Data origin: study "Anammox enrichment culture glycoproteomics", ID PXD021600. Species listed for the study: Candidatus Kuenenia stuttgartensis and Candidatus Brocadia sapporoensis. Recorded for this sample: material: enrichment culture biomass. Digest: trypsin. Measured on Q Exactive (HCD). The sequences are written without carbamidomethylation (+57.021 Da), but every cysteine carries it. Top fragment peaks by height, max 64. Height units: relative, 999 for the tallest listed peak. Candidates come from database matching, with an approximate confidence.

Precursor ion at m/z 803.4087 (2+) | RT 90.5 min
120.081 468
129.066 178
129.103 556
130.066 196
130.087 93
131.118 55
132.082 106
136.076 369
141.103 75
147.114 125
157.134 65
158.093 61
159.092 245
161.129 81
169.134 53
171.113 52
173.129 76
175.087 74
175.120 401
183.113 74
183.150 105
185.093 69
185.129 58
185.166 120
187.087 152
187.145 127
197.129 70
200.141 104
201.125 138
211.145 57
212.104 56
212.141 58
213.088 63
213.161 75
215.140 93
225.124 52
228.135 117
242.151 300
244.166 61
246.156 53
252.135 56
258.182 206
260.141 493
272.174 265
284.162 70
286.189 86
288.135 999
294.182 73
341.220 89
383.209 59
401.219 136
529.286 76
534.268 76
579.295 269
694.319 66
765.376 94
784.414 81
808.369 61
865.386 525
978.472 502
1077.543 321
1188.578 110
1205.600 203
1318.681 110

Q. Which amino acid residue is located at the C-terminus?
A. R, arginine.

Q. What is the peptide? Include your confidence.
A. TWIQVIGNDMTTAR
Reliability: near certain

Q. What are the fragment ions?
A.
- 175.120: y1+
- 246.156: y2+
- 579.295: y5+
- 694.319: y6+
- 808.369: y7+
- 865.386: y8+
- 978.472: y9+
- 1077.543: y10+
- 1205.600: y11+
- 1318.681: y12+
- 288.135: b2+
- 401.219: b3+
- 529.286: b4+
- 158.093: y1-NH3+
- 1188.578: y11-NH3+
- 383.209: b3-H2O+
- 260.141: a2+
- 171.113: internal IG
- 185.166: internal VI-CO
- 200.141: internal QV-CO
- 213.161: internal VI
- 228.135: internal QV
- 242.151: internal IQ
- 341.220: internal IQV
- 159.092: imm(W)

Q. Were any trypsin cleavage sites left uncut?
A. Zero.

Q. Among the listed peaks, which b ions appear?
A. b2, b3 and b4.